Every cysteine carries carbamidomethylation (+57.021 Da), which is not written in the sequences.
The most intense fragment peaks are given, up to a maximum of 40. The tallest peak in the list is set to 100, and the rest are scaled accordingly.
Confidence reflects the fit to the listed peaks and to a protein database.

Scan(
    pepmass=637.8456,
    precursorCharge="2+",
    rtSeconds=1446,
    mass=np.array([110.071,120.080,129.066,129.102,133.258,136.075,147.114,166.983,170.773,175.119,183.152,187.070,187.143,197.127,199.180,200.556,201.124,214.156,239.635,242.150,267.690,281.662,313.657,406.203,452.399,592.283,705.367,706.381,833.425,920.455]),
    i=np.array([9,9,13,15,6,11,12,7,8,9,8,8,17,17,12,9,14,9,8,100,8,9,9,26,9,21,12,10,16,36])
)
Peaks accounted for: 175.119 (y(1)); 406.203 (y(4)); 592.283 (y(5)); 705.367 (y(6)); 833.425 (y(7)); 920.455 (y(8)); 129.066 (b(2)); 242.150 (b(3)); 214.156 (a(3)); 201.124 (int. LS)
Peptide: GALLSQLWSSGR
Confidence: 99%
Other contenders: none
Modified residues: none
Formula: C56H91N17O17
Monoisotopic mass: 1273.6779 Da
Matched intensity: 56%
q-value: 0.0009

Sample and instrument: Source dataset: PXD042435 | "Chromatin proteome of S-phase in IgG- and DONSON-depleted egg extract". The sample was obtained from Xenopus laevis. Sample conditions: material: egg extract replicating chromatin; fraction: band 08. Digestion protease: trypsin. MS used: Orbitrap Fusion Lumos.